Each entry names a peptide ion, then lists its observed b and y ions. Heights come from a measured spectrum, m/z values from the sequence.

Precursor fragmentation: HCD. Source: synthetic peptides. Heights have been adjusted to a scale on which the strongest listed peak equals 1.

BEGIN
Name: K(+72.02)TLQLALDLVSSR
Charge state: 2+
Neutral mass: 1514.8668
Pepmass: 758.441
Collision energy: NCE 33
M/Z        intensity  label
================================
175.1190   0.112      y1
262.1510   0.037      y2
302.1711   0.399      b2
349.1830   0.208      y3
415.2551   0.256      b3
448.2514   0.095      y4
543.3137   0.163      b4
561.3355   0.356      y5
656.3978   0.065      b5
676.3624   0.292      y6
727.4349   0.025      b6
789.4465   0.389      y7
860.4836   1.000      y8
955.5459   0.030      b8
973.5677   0.851      y9
1101.6262  0.607      y10
1214.7103  0.664      y11
1315.7579  0.249      y12
END

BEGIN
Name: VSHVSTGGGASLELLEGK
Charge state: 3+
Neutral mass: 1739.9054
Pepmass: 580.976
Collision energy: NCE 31
M/Z        intensity  label
================================
147.1128   0.960      y1
187.1077   0.096      b2
204.1343   0.652      y2
306.1610   0.282      b6(2+)
324.1666   0.418      b3
333.1768   0.355      y3
391.6932   0.117      b9(2+)
423.2350   0.520      b4
444.7555   0.078      y8(2+)
446.2609   0.329      y4
470.7278   0.069      b11(2+)
510.2671   0.119      b5
527.2698   0.044      b12(2+)
559.3450   0.866      y5
591.7911   0.012      b13(2+)
668.3362   0.095      b7
688.3876   1.000      y6
709.3803   0.124      y15(2+)
777.9097   0.040      y16(2+)
782.3792   0.549      b9
801.4716   0.340      y7
853.4163   0.356      b10
888.5037   0.312      y8
940.4483   0.131      b11
959.5408   0.032      y9
1016.5623  0.040      y10
1053.5323  0.021      b12
1130.6052  0.056      y12
1182.5750  0.104      b13
END

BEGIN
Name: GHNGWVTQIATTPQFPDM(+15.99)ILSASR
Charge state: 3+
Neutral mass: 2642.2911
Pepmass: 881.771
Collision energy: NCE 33
M/Z        intensity  label
================================
175.1190   0.542      y1
195.0876   0.170      b2
262.1510   0.066      y2
333.1881   0.117      y3
397.2155   0.071      y7(2+)
420.2201   0.360      y4
503.2553   0.319      y9(2+)
533.3042   0.299      y5
576.7896   0.170      y10(2+)
646.3882   0.130      y6
689.3452   0.228      y12(2+)
793.4236   0.108      y7
908.4506   0.082      y8
946.4827   0.066      y17(2+)
1005.5034  1.000      y9
1046.5408  0.185      y19(2+)
1152.5718  0.351      y10
1280.6304  0.167      y11
1377.6831  0.499      y12
END

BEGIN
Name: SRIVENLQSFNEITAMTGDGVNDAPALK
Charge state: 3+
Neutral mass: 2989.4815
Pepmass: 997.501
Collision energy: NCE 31
M/Z        intensity  label
================================
147.1128   0.614      y1
260.1969   0.140      y2
331.2340   0.038      y3
357.2245   0.084      b3
406.7349   0.053      b7(2+)
414.2347   0.015      y8(2+)
428.2867   1.000      y4
456.2929   0.199      b4
470.7642   0.026      b8(2+)
499.3239   0.393      y5
500.2589   0.168      y10(2+)
514.2802   0.097      b9(2+)
579.2935   0.053      y12(2+)
614.3508   0.180      y6
644.8359   0.164      b11(2+)
680.3323   0.044      y14(2+)
699.3784   0.250      b6
709.3572   0.523      b12(2+)
728.3937   0.360      y7
787.3981   0.045      y16(2+)
812.4625   0.234      b7
816.4230   0.084      b14(2+)
827.4622   0.137      y8
884.4836   0.371      y9
917.4618   0.049      b16(2+)
940.5211   0.418      b8
982.4751   0.113      y19(2+)
999.5106   0.164      y10
1027.5531  0.127      b9
1056.5320  0.585      y11
1157.5797  0.601      y12
1174.6215  0.370      b10
1203.5839  0.058      y23(2+)
1246.5897  0.046      b23(2+)
1282.1083  0.031      b24(2+)
1288.6201  0.403      y13
1366.1532  0.061      b26(2+)
1417.7070  0.533      b12
1460.7050  0.340      y15
1530.7911  0.041      b13
1573.7891  0.057      y16
END

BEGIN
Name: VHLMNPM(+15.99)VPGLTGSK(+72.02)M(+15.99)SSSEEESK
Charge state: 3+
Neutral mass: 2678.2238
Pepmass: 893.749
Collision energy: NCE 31
M/Z        intensity  label
================================
147.1128   0.429      y1
182.0974   0.032      y3(2+)
234.1448   0.236      y2
237.1346   0.446      b2
311.1400   0.038      y5(2+)
346.6811   0.519      b6(2+)
350.2187   0.251      b3
363.1874   0.184      y3
398.1720   0.011      y7(2+)
420.1988   0.110      b7(2+)
469.7330   0.048      b8(2+)
481.2592   0.115      b4
492.2300   0.203      y4
518.2593   0.068      b9(2+)
595.3021   0.813      b5
615.2637   0.219      y10(2+)
621.2726   0.141      y5
658.7797   0.074      y11(2+)
687.2905   0.155      y12(2+)
708.3046   0.196      y6
737.8143   0.085      y13(2+)
795.3367   0.155      y7
839.3903   0.362      b7
871.3935   0.547      y16(2+)
882.3687   0.474      y8
899.4384   0.030      b16(2+)
920.9277   0.061      y17(2+)
938.4587   1.000      b8
994.4454   0.026      y18(2+)
1029.4041  0.303      y9
1092.5328  0.159      b10
1165.5134  0.026      y21(2+)
1205.6169  0.104      b11
1223.5504  0.035      b22(2+)
1229.5201  0.053      y10
1316.5522  0.041      y11
1373.5737  0.161      y12
1450.7181  0.035      b14
1474.6213  0.093      y13
1741.7797  0.046      y16
END

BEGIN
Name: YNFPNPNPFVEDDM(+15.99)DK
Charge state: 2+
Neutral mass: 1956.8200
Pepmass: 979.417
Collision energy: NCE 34
M/Z        intensity  label
================================
147.1128   0.088      y1
262.1397   0.036      y2
278.1135   1.000      b2
409.1751   0.110      y3
425.1819   0.140      b3
524.2021   0.105      y4
556.2343   0.073      y9(2+)
636.2776   0.024      b5
639.2290   0.132      y5
661.7821   0.064      y11(2+)
768.2716   0.199      y6
840.8641   0.040      y14(2+)
847.3734   0.038      b7
867.3400   0.152      y7
1014.4084  0.057      y8
1111.4612  0.535      y9
1225.5042  0.075      y10
1322.5569  0.346      y11
1436.5999  0.031      y12
1533.6526  0.101      y13
END

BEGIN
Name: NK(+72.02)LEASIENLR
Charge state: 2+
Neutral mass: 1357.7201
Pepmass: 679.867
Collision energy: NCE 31
M/Z        intensity  label
================================
175.1190   0.730      y1
288.2030   0.167      y2
315.1663   1.000      b2
366.2060   0.089      y6(2+)
402.2459   0.087      y3
428.2504   0.105      b3
531.2885   0.108      y4
536.2695   0.041      b9(2+)
628.3301   0.038      b5
644.3726   0.041      y5
715.3621   0.020      b6
731.4046   0.383      y6
802.4418   0.293      y7
931.4843   0.670      y8
1044.5684  0.601      y9
1184.6157  0.021      b10
END

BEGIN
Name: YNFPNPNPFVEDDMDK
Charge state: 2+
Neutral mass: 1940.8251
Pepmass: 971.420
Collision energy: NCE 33
M/Z        intensity  label
================================
147.1128   0.141      y1
262.1397   0.099      y2
278.1135   1.000      b2
393.1802   0.112      y3
425.1819   0.112      b3
508.2072   0.113      y4
548.2368   0.074      y9(2+)
623.2341   0.158      y5
653.7846   0.065      y11(2+)
752.2767   0.316      y6
759.3325   0.029      y13(2+)
832.8667   0.068      y14(2+)
851.3452   0.197      y7
998.4135   0.067      y8
1095.4663  0.847      y9
1209.5093  0.053      y10
1306.5620  0.662      y11
1420.6050  0.098      y12
1517.6577  0.237      y13
1664.7261  0.033      y14
END

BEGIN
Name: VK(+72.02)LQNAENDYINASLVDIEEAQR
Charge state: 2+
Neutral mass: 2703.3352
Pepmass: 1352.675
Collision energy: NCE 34
M/Z        intensity  label
================================
175.1190   1.000      y1
300.1918   0.420      b2
303.1775   0.041      y2
374.2146   0.179      y3
413.2758   0.129      b3
503.2572   0.075      y4
541.3344   0.053      b4
632.2998   0.145      y5
745.3839   0.382      y6
860.4108   0.276      y7
959.4792   0.134      y8
1072.5634  0.128      y9
1146.5405  0.050      y20(2+)
1159.5953  0.261      y10
1230.6324  0.148      y11
1344.6754  0.401      y12
1457.7594  0.152      y13
1620.8228  0.090      y14
1849.8927  0.075      y16
1978.9352  0.066      y17
END

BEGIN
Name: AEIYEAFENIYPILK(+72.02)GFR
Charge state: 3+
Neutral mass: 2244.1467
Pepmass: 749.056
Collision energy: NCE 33
M/Z        intensity  label
================================
175.1190   0.105      y1
201.0870   0.157      b2
314.1711   0.074      b3
322.1874   0.011      y2
379.2088   0.094      y3
451.7766   0.121      y7(2+)
477.2344   0.048      b4
533.3082   0.038      y8(2+)
579.3250   0.095      y4
606.2770   0.027      b5
677.3141   0.058      b6
692.4090   0.192      y5
805.4930   0.079      y6
824.3825   0.037      b7
902.5458   1.000      y7
953.4251   0.043      b8
1065.6091  0.235      y8
1067.4680  0.063      b9
1178.6932  0.036      y9
1180.5521  0.061      b10
1292.7361  0.031      y10
END

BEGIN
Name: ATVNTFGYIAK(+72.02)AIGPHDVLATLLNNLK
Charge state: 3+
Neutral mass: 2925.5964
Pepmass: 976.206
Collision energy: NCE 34
M/Z        intensity  label
================================
147.1128   0.306      y1
173.0921   0.315      b2
260.1969   0.142      y2
272.1605   0.391      b3
374.2398   0.284      y3
487.2511   0.289      b5
488.2827   0.419      y4
601.3668   0.358      y5
714.4509   0.195      y6
809.4698   0.279      y15(2+)
815.4985   0.241      y7
844.9883   0.225      y16(2+)
886.5356   0.370      y8
945.0464   0.203      y17(2+)
980.5649   0.383      y18(2+)
999.6197   0.189      y9
1037.1069  0.251      y19(2+)
1098.6881  0.244      y10
1147.1494  0.255      y21(2+)
1213.7151  0.280      y11
1350.7739  0.149      y12
1447.8268  0.313      y13
1504.8481  1.000      y14
1617.9323  0.144      y15
1889.0854  0.180      y17
END

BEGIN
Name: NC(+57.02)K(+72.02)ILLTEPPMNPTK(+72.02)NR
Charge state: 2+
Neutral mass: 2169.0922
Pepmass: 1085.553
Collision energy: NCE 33
M/Z        intensity  label
================================
175.1190   0.054      y1
289.1619   0.020      y2
489.2780   0.009      y3
563.7873   0.020      y9(2+)
590.3256   0.007      y4
687.3784   0.089      y5
801.4213   0.038      y6
932.4619   0.014      y7
948.5166   0.014      y15(2+)
1029.5146  0.046      y8
1126.5674  1.000      y9
1255.6100  0.161      y10
1356.6576  0.295      y11
1469.7417  0.171      y12
1582.8258  0.156      y13
1695.9098  0.044      y14
END

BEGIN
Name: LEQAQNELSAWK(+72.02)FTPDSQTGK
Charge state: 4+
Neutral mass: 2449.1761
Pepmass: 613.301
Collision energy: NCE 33
M/Z        intensity  label
================================
147.1128   0.599      y1
204.1343   0.983      y2
243.1339   0.161      b2
570.2882   0.272      b5
627.6390   0.152      y16(3+)
670.3252   0.125      y17(3+)
684.3311   0.462      b6
694.0043   0.106      y18(3+)
762.8701   0.137      y13(2+)
809.3990   0.069      b13(2+)
833.4000   0.061      y8
940.9549   1.000      y16(2+)
980.4683   0.056      y9
1004.9842  0.111      y17(2+)
1040.5027  0.292      y18(2+)
1073.5081  0.203      b18(2+)
END

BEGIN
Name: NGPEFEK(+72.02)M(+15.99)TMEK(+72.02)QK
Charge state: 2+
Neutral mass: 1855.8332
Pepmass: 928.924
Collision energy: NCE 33
M/Z        intensity  label
================================
147.1128   0.822      y1
269.1244   0.280      b3
275.1714   0.330      y2
398.1670   0.312      b4
475.2875   1.000      y3
604.3301   0.608      y4
735.3705   0.414      y5
836.4182   0.623      y6
843.3917   0.357      y12(2+)
983.4536   0.730      y7
1183.5697  0.669      y8
1312.6123  0.548      y9
1459.6808  0.653      y10
END